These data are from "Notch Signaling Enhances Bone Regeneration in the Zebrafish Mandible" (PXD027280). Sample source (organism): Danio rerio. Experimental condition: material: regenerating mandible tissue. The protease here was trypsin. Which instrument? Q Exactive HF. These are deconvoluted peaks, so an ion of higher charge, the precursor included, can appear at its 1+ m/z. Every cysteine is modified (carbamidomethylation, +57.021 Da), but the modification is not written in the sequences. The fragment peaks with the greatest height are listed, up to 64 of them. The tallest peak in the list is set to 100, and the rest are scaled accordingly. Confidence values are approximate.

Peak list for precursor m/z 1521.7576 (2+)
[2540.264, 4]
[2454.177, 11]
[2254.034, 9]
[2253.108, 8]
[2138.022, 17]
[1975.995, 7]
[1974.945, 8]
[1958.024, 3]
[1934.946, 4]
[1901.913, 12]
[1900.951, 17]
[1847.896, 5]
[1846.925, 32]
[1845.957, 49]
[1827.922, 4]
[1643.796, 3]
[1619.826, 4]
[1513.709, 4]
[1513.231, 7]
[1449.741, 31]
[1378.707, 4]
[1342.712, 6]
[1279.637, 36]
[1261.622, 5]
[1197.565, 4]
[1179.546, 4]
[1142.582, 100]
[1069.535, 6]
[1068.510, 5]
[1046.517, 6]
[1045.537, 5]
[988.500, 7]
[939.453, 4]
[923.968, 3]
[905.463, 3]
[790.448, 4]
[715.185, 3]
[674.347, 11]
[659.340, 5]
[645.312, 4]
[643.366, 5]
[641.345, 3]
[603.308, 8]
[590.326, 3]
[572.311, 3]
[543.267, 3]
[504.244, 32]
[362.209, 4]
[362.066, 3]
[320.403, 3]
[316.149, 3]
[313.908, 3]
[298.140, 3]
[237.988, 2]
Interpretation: LFTLDSLDYEPEAVAVHPGGGTVAVGGADGK
Confidence in the match: 0.99
Calculated monoisotopic mass: 3041.4982 Da
Mass error: +0.8 ppm
Share of listed intensity explained: 72%
Bond coverage: 16 of 30
Protein match: WD repeat domain 1 (wdr1, Q7ZVQ3)
Position in protein: 438-468
Fragment assignments:
y6 504.244
y7 603.308
y8 674.347
y12 988.500
y13 1045.537
y14 1142.582
y15 1279.637
y16 1378.707
y17 1449.741
y19 1619.826
y21 1845.957
y23 2138.022
y23++ 1069.535
y24 2253.108
b3 362.209
b5 590.326
b7 790.448
b8 905.463
b9 1068.510
b10 1197.565
b17 1900.951
y15-H2O 1261.622
y21-H2O 1827.922
b5-H2O 572.311
b6-H2O 659.340
b10-H2O 1179.546
parent-NH3++ 1513.231
internal PEA 298.140
internal LDS 316.149